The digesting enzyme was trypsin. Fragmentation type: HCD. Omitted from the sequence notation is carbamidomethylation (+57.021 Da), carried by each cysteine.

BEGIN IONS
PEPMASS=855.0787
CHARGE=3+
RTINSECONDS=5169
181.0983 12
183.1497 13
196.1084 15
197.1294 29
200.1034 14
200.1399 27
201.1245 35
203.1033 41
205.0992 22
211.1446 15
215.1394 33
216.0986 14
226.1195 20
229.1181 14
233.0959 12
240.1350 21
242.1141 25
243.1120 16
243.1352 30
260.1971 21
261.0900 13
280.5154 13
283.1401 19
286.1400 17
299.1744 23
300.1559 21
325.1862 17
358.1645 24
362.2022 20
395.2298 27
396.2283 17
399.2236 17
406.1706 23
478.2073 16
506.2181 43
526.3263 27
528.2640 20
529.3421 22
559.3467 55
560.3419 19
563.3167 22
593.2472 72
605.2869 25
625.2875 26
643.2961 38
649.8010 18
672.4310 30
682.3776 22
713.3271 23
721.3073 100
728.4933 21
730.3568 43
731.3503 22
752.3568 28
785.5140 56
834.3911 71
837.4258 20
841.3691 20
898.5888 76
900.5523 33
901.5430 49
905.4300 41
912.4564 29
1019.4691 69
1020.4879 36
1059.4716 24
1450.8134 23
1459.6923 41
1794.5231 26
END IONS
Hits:
* IEDLGDLVEDANFLNALQSGCNR [probable, 90%]
Modifications: only the fixed ones | Precursor mass error: +4.8 ppm | Matched intensity: 31% | Backbone bonds with an ion: 10 of 22 | Residues whose order the peaks leave open: I1-E2, L4-G5, L7-L14, G20-R23
Annotated peaks: 215.1394: a2 | 243.1352: b2 | 286.1400: int DLG | 299.1744: int LNA | 358.1645: b3 | 399.2236: int LGDL | 506.2181: y4 | 528.2640: b5 | 593.2472: y5 | 625.2875: b6-H2O | 643.2961: b6 | 721.3073: y6 | 834.3911: y7 | 905.4300: y8 | 1019.4691: y9